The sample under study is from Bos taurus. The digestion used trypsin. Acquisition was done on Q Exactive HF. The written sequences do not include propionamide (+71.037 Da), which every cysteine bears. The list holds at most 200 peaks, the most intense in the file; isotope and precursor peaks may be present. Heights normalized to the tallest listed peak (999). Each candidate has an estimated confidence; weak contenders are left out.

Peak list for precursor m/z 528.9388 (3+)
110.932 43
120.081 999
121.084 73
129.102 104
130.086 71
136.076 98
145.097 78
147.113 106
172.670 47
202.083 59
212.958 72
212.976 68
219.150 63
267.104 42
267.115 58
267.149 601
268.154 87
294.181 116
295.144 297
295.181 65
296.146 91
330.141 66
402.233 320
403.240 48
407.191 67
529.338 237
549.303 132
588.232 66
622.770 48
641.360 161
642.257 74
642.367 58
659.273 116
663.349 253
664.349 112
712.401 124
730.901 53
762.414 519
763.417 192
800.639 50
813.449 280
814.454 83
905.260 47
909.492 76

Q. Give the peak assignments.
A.
immonium F 120.081
immonium F M+1 121.084
y1-H2O 129.102
y1-NH3 130.086
immonium Y 136.076
y1 147.113
b2 202.083
y2 294.181
b3 330.141
int. TAYA 407.191
b6 588.232
y5 641.360
y5 M+1 642.367
b7 659.273
y6 712.401
y7 813.449
y7 M+1 814.454

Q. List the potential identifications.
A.
  NSQSGNALTAYALFK, firm
Probable second peptide in the scan: FFVNFPSAK/2 at m/z 528.78, with b2 295.144, y4 402.233, y5 549.303, y6 663.349, y7 762.414